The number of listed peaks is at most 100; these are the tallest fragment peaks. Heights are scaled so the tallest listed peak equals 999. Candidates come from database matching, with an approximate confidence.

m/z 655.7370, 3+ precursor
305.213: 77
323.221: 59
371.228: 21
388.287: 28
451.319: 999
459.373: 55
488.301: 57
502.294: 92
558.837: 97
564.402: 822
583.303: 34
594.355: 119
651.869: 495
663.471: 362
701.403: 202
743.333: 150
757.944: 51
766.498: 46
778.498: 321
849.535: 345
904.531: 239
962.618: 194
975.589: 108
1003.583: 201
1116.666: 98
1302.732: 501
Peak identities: [(451.319, "y1 +K[TMTpro]"), (564.402, "y2 +I"), (663.471, "y3 +V"), (778.498, "y4 +D"), (849.535, "y5 +A"), (962.618, "y6 +L"), (1003.583, "b6"), (502.294, "b6 2+"), (1116.666, "b7 +L"), (558.837, "b7 2+"), (594.355, "b8 2+ +A"), (1302.732, "b9 +D"), (651.869, "b9 2+"), (701.403, "b10 2+ +V"), (757.944, "b11 2+ +I"), (975.589, "a6"), (305.213, "intact tag")]
Best match: [TMTpro]-REVNTVLADVIK[TMTpro]
Reliability: high, 99%
Monoisotopic mass: 1964.1916 Da | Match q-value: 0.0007 | Protein match: VPS35 endosomal protein-sorting factor-like (VPS35L, Q7Z3J2) | Location: 520-531 | Taxon: Homo sapiens

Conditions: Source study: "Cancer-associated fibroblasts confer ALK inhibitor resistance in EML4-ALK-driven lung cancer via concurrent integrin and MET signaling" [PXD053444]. The specimen is from Homo sapiens. Recorded for this sample: run type: fraction series; extract: whole proteome (no phospho-enrichment); tmt channels: vehicle (DMSO) or ALK inhibitor (AL1), monoculture or coculture with fibroblasts, 4 replicates each; fraction: 17. Cleavage enzyme: trypsin. Measured on Q Exactive.